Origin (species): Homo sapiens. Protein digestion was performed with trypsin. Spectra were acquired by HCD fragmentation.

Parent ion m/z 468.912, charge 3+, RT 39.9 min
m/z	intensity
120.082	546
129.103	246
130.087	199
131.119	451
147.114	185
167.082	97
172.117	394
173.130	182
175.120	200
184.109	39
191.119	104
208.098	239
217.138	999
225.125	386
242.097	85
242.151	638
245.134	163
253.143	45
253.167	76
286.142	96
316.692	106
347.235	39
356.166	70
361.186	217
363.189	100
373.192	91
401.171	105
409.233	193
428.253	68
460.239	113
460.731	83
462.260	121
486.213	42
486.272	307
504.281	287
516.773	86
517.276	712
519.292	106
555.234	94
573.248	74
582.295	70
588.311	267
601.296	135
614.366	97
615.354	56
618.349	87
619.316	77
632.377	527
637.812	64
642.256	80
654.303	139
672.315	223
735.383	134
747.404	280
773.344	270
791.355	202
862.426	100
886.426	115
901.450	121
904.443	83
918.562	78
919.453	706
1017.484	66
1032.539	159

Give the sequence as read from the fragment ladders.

At charge 3+, a precursor m/z of 468.912 gives a neutral mass of 1403.714 Da.

The y series goes from the C-terminus, and its starting value is water plus a proton (19.018):
y1 147.114: +128.096 = K
y3 363.189: +216.075 = maybe D + T, or E + S; order not shown
y4 519.292: +156.103 = R
y5 632.377: +113.085 = L/I
y6 747.404: +115.027 = D
y7 862.426: +115.022 = D
y8 919.453: +57.027 = G
y9 1032.539: +113.086 = L/I
MH+ - last y ion: 372.18 = an unresolved gap

The b ions, taken from the N-terminus, build up from a proton (1.007):
b2 242.151: +241.144 = maybe L/I + Q; order not shown
b3 373.192: +131.041 = M
b4 486.272: +113.080 = L/I

Putting the steps together: <241.144>MLGDDLR<216.075>K. This is not a full sequence. Read L as L or I.

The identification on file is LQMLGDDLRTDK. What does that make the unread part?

241.144 Da is LQ, whose residues add up to 241.143.
216.075 Da is TD, whose residues add up to 216.075.
Its calculated mass is 1403.708 Da, and the precursor gives 1403.714.

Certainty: 99%
Explained peaks: 147.114: y1; 363.189: y3; 519.292: y4; 632.377: y5; 316.692: y5 2+; 747.404: y6; 862.426: y7; 919.453: y8; 1032.539: y9; 516.773: y9 2+; 582.295: y10 2+; 242.151: b2; 373.192: b3; 486.272: b4; 129.103: y1-H2O; 130.087: y1-NH3; 614.366: y5-H2O; 615.354: y5-NH3; 901.450: y8-H2O; 637.812: y11-NH3 2+; 225.125: b2-NH3; 356.166: b3-NH3; 286.142: int LGD; 401.171: int LGDD